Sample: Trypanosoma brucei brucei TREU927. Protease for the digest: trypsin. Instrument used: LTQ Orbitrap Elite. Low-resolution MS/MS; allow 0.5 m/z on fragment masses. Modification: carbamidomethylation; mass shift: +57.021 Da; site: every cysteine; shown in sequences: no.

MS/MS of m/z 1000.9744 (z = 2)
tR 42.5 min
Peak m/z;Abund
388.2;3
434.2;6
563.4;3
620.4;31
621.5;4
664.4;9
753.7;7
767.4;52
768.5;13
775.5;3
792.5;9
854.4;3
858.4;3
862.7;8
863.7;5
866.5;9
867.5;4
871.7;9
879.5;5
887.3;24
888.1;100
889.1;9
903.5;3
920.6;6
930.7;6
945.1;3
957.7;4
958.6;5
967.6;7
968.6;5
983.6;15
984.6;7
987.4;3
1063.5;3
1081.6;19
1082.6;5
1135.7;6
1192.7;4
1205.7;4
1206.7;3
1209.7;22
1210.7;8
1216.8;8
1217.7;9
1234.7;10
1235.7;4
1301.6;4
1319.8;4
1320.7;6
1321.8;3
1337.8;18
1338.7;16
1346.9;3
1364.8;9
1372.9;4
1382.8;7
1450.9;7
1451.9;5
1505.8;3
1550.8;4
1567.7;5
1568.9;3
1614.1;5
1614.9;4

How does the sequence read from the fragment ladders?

The precursor's neutral mass is 1999.934 Da, given m/z 1000.9744 and charge 2+.

Reading from the C-terminal end, the y series starts at water plus a proton (19.018):
y(n) 434.2: +415.2 = an open gap
y(n) 563.4: +129.2 = E
y(n) 620.4: +57.0 = G
y(n) 767.4: +147.0 = F
y(n) 866.5: +99.1 = V
y(n) 967.6: +101.1 = T
y(n) 1081.6: +114.0 = N
y(n) 1209.7: +128.1 = K/Q
y(n) 1337.8: +128.1 = K/Q
y(n) 1450.9: +113.1 = L/I
From: last y ion; to: whole peptide (MH+); difference: 550.0 = an open gap

The b series goes from the N-terminus, and its starting value is a proton (1.007):
b(n) 388.2: +387.2 = an open gap
b(n) 664.4: +276.2 = possibly E + F, or E + M(+15.99), or L/I + Y
b(n) 792.5: +128.1 = K/Q
b(n) 920.6: +128.1 = K/Q
b(n) 1135.7: +215.1 = possibly K/Q + S, or N + T
b(n) 1234.7: +99.0 = V
b(n) 1567.7: +333.0 = possibly F + W, or M(+15.99) + W
Last b ion to MH+ minus water: 415.2 = an open gap

Given the precursor mass, the b ion at 388.2 and the y ion at 1450.9 break bonds that are 162.8 apart: Y

Result: [387.2]YL(K/Q)(K/Q)NTVFGE[415.2], incomplete where a mass is shown. Any L could be I.

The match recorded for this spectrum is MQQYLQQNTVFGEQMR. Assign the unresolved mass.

387.2 = MQQ (calculated 387.158)
415.2 = QMR (calculated 415.200)
The whole peptide comes to 1999.924 Da, against 1999.934 measured.

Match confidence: 90%
Fragment matches: 388.2 [b3], 434.2 [y3], 563.4 [y4], 620.4 [y5], 621.5 [y5 13C], 664.4 [b5], 767.4 [y6], 768.5 [y6 13C], 775.5 [b6-NH3], 792.5 [b6], 866.5 [y7], 867.5 [y7 13C], 871.7 [y14²⁺], 903.5 [b7-NH3], 920.6 [b7], 967.6 [y8], 968.6 [y8 13C], 1081.6 [y9], 1082.6 [y9 13C], 1135.7 [b9], 1192.7 [y10-NH3], 1209.7 [y10], 1210.7 [y10 13C], 1216.8 [b10-H2O], 1217.7 [b10-NH3], 1234.7 [b10], 1235.7 [b10 13C], 1319.8 [y11-H2O], 1320.7 [y11-NH3], 1321.8 [y11-NH3 13C], 1337.8 [y11], 1338.7 [y11 13C], 1364.8 [b11-NH3], 1450.9 [y12], 1451.9 [y12 13C], 1550.8 [b13-NH3], 1567.7 [b13], 1568.9 [b13 13C]